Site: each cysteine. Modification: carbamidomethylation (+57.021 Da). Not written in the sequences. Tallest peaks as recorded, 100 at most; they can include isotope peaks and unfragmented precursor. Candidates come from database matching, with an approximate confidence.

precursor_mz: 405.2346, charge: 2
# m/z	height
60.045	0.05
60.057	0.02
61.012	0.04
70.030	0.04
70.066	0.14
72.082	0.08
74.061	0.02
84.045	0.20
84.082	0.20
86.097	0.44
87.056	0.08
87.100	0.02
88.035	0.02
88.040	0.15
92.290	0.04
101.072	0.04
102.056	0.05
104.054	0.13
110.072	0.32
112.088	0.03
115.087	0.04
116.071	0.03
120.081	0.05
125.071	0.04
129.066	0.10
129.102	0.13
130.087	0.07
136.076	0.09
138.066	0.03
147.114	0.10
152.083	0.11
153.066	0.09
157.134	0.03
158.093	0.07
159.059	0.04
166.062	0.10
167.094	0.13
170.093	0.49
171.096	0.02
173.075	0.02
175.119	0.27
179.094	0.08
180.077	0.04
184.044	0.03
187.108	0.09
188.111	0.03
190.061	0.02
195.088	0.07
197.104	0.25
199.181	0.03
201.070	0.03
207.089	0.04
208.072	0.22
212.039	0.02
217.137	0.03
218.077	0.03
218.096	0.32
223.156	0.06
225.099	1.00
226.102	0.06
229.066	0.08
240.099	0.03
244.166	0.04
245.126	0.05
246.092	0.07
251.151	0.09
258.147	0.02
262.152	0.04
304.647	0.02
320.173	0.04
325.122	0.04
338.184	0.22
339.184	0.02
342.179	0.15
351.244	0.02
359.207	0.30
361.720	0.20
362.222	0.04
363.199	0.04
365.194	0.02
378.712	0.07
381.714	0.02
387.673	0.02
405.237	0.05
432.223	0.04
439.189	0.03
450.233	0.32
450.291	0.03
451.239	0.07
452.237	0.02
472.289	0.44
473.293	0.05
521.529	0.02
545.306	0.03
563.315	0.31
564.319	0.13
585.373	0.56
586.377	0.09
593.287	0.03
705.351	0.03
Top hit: SHLLPSR
Confidence: almost certain
Modified residues: none
Elemental formula: C35H60N12O10
Monoisotopic mass: 808.4555 Da
Share of listed intensity explained: 49%
Source protein: 50S ribosomal protein L24 (FUG_LOCUS296852, A0A2H3HD50)
Protein's organism: Gibberella zeae
Stretches of unproven order: none
Fragment matches: 60.05 a1 | 70.07 immonium P | 86.10 immonium L/I | 87.10 immonium L/I iso1 | 110.07 immonium H | 112.09 immonium R-NH3 | 158.09 y1-NH3 | 175.12 y1 | 197.10 a2 | 207.09 b2-H2O | 223.16 internal HL-CO | 225.10 b2 | 226.10 b2 iso1 | 245.13 y2-NH3 | 251.15 internal HL | 262.15 y2 | 320.17 b3-H2O | 338.18 b3 | 339.18 b3 iso1 | 342.18 y3-NH3 | 359.21 y3 | 361.72 y6^2 | 362.22 y6^2 iso1 | 405.24 prec^2 | 472.29 y4 | 473.29 y4 iso1 | 585.37 y5 | 586.38 y5 iso1

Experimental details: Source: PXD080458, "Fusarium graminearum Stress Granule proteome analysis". organism=Fusarium graminearum. The sample: extract: stress granule-enriched fraction. The peptides come from proteins digested with trypsin. MS/MS acquired on Q Exactive.